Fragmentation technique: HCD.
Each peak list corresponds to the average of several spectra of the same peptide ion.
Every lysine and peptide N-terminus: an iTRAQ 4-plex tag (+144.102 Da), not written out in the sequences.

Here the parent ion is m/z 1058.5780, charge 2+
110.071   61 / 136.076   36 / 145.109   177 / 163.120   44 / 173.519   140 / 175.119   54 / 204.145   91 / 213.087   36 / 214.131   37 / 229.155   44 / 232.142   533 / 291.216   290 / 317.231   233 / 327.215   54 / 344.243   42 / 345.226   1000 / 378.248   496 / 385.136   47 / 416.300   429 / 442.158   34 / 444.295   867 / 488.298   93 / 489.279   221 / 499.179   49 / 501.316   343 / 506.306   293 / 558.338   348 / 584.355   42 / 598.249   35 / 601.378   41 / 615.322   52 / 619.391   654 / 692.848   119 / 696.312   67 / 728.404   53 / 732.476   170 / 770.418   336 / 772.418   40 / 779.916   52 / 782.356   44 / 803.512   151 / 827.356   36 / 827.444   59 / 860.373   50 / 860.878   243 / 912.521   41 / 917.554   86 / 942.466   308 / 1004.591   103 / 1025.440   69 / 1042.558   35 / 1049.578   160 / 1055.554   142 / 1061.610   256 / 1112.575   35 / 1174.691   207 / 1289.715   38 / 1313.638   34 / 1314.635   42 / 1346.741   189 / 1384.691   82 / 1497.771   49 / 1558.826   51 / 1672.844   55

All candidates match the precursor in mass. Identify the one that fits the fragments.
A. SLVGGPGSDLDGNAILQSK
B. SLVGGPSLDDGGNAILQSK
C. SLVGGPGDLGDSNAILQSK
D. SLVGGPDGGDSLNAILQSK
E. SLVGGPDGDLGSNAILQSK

Answer E: SLVGGPDGDLGSNAILQSK. b and y ions matched to peaks: 18 for A, 18 for B, 22 for C, 22 for D and 27 for E.

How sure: near certain
Peaks accounted for:
345.226: b2
444.295: b3
619.391: y4
232.142: b1
378.248: y2
416.300: a3
558.338: b5
501.316: b4
770.418: b7
942.466: b9
506.306: y3
291.216: y1
1061.610: y9
317.231: a2
489.279: y3-NH3
1174.691: y10
1346.741: y12
145.109: cleaved tag
732.476: y5
1049.578: parent-H2O++
803.512: y6
1055.554: b10
1004.591: y8
488.298: y3-H2O
204.145: a1
917.554: y7
1384.691: b14
827.444: b8
327.215: b2-H2O
779.916: y14++
1558.826: y14
1497.771: b15
385.136: internal PDGD
1314.635: b13 13C
601.378: y4-H2O
1289.715: y11
213.087: internal PD
1112.575: b11
1313.638: b13